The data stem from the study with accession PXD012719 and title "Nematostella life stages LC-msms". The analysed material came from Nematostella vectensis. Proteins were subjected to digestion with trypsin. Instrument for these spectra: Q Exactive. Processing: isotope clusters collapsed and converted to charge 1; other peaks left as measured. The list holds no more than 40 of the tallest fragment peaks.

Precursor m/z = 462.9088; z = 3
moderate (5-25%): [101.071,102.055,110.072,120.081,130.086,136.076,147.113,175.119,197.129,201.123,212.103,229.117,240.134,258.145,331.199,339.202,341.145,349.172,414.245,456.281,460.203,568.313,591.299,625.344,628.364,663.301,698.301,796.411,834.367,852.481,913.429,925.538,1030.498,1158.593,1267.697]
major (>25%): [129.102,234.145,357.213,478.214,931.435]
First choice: VEKVPGGEIEDSK - 99%
Theoretical neutral mass: 1385.7038 Da; Precursor error: +0.5 ppm; Explained intensity: 73%; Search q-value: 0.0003; Residues the ladder does not order: V1-E2, P5-E8
Peak labels: 931.44 is y9 | 129.10 is y1-18 | 234.15 is y2 | 357.21 is b3 | 478.21 is y4 | 240.13 is internal-EK-18 | 591.30 is y5 | 201.12 is a2 | 147.11 is y1 | 102.06 is immonium E | 456.28 is b4 | 349.17 is y3 | 341.15 is internal-PGGE | 339.20 is b3-18 | 258.15 is internal-EK | 460.20 is y4-18 | 229.12 is b2 | 913.43 is y9-18 | 130.09 is y1-17 | 796.41 is b8 | 1030.50 is y10 | 197.13 is internal-VP | 1158.59 is y11 | 212.10 is internal-PGG